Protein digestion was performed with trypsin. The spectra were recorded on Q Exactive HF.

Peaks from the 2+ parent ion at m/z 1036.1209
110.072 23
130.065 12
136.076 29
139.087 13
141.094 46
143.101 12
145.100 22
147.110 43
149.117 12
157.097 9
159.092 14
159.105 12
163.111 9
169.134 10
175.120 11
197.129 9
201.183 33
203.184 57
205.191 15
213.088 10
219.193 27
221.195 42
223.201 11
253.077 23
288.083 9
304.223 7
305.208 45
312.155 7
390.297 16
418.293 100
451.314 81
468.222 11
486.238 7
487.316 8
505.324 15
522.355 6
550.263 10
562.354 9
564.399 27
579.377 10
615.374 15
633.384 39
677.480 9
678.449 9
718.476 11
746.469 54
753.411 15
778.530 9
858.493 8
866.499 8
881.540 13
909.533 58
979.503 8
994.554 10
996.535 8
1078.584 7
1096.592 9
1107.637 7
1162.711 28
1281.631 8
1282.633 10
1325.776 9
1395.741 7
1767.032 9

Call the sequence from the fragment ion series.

Precursor m/z 1036.1209 at 2+ works out to 2070.227 Da neutral mass.

From the C-terminus, the y series, with water plus one proton (19.018) as its origin:
y1 451.314: +432.296 = K(+304.21)
y2 564.399: +113.085 = L/I
y3 677.480: +113.081 = L/I
y4 778.530: +101.050 = T
y ion 1162.711: +384.181 = a stretch of undetermined residues
y ion 1325.776: +163.065 = Y
Gap from the last y ion to MH+: 745.46 = a stretch of undetermined residues

b fragments, read from the N-terminus, starting with one proton (1.007):
b1 418.293: +417.286 = L/I with the terminal +304.21
b2 505.324: +87.031 = S
b3 633.384: +128.060 = Q
b4 746.469: +113.085 = L/I
b5 909.533: +163.064 = Y
b7 1107.637: +198.104 = possibly P + T (order not shown)

The complement of y 778.530 lies 186.07 from b 1107.637: W

Reading, N- to C-terminus: [+304.2054]-LSQLY[198.104]WTLLK[+304.2054] (unresolved stretches are given as masses). I and L are not distinguished.

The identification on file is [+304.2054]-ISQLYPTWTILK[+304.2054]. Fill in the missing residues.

198.104 Da is PT, whose residues add up to 198.100.
Total: 2070.234 Da calculated, 2070.227 Da from the precursor.

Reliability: very high
What each peak is: b1 = 418.293, y1 = 451.314, b5 = 909.533, b4 = 746.469, b3 = 633.384, imm Y = 136.076, y7 = 1162.711, y2 = 564.399, a1 = 390.297, b2 = 505.324, b3-H2O = 615.374, imm W = 159.092, a5 = 881.540, a4 = 718.476, y4 = 778.530, y3 = 677.480, y8 = 1325.776, b2-H2O = 487.316, b7 = 1107.637